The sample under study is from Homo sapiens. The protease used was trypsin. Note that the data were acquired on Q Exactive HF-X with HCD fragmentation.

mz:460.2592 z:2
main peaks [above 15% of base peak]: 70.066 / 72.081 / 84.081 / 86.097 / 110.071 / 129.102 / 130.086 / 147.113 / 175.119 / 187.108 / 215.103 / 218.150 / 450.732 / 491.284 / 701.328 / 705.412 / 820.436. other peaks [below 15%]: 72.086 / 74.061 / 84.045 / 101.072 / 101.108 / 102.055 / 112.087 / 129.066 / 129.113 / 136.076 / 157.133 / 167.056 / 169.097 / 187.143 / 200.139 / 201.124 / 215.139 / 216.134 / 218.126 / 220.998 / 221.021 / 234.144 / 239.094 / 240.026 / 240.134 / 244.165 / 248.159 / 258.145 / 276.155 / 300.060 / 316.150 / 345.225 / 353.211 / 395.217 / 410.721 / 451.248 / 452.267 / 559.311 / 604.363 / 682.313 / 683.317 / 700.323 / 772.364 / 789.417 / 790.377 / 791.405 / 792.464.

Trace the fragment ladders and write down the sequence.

For the precursor at m/z 460.2592 in charge state 2+, the neutral mass is 918.504 Da.

The y series goes from the C-terminus, and its starting value is water plus a proton (19.018):
y1 147.113: +128.095 = K
y2 276.155: +129.042 = E
y4 491.284: +215.129 = maybe K + S; order not shown
y5 604.363: +113.079 = L/I
y6 705.412: +101.049 = T
y7 820.436: +115.024 = D
Beyond the last y ion, up to the whole peptide (MH+): 99.08 = V

b series, N-terminal end first, starting from the mass of a proton (1.007):
b2 215.103: +214.096 = maybe D + V; order not shown
b3 316.150: +101.047 = T

From these steps alone: VDTL<gap 215.129>EK. I and L are not distinguished.

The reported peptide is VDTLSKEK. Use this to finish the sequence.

215.129 = SK (calculated 215.127)
Calculated mass 918.502 Da; observed 918.504 Da.

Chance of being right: 0.99
Peak identities:
72.081	immonium V
74.061	immonium T
84.045	immonium E-H2O
84.081	immonium K-NH3
86.097	immonium L/I
101.108	immonium K
102.055	immonium E
129.102	y1-H2O
130.086	y1-NH3
147.113	y1
187.108	a2
215.103	b2
258.145	y2-H2O
276.155	y2
316.150	b3
353.211	y6++
410.721	y7++
451.248	prec-H2O++
491.284	y4
604.363	y5
705.412	y6
820.436	y7